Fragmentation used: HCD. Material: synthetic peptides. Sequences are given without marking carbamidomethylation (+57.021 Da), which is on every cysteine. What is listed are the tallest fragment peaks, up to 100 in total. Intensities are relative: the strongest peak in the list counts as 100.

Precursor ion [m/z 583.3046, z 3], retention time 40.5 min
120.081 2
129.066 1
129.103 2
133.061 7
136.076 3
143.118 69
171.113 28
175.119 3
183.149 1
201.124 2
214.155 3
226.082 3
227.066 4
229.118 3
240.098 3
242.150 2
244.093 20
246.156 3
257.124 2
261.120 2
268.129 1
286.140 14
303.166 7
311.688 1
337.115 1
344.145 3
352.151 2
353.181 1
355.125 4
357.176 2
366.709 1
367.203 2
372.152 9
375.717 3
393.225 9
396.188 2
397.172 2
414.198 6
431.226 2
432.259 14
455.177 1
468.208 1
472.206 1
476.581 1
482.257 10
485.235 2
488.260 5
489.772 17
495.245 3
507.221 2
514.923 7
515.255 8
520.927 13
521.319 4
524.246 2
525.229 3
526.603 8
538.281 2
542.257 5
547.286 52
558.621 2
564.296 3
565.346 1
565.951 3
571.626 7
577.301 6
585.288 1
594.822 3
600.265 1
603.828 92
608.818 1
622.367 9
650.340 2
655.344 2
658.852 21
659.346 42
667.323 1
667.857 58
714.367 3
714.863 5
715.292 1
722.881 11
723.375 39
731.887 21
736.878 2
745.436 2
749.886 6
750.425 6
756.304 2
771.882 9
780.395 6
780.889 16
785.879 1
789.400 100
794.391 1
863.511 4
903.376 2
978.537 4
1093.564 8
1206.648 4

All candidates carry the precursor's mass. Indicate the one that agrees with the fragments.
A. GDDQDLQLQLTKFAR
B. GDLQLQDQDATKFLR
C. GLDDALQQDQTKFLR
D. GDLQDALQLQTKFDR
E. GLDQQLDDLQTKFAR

E, which is GLDQQLDDLQTKFAR. Matched b and y ions stand at 8 for A, 10 for B, 7 for C, 6 for D and 24 for E.

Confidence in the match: almost certain, 99%
Peak annotations:
120.081 imm F
143.118 a2
171.113 b2
175.119 y1
201.124 int(LD-CO)
214.155 int(QL-CO)
229.118 int(LD)
242.150 int(QL)
244.093 int(DQ)
246.156 y2
257.124 int(QQ)
268.129 b3-H2O
286.140 b3
311.688 y5++
344.145 int(LDD)
357.176 int(LDQ)
366.709 y6-H2O++
367.203 y6-NH3++
372.152 int(DQQ)
375.717 y6++
393.225 y3
396.188 b4-H2O
397.172 b4-NH3
414.198 b4
432.259 y7++
472.206 int(QLDD)
485.235 int(LDQQ)
488.260 y12+++
489.772 y8++
521.319 y4
524.246 b5-H2O
525.229 b5-NH3
526.603 y13+++
538.281 y9-H2O++
542.257 b5
547.286 y9++
564.296 y14+++
577.301 precursor-H2O+++
594.822 y10-H2O++
603.828 y10++
622.367 y5
655.344 b6
658.852 y11-H2O++
659.346 y11-NH3++
667.857 y11++
722.881 y12-H2O++
723.375 y12-NH3++
731.887 y12++
750.425 y6
780.395 y13-H2O++
780.889 y13-NH3++
789.400 y13++
863.511 y7
978.537 y8
1093.564 y9
1206.648 y10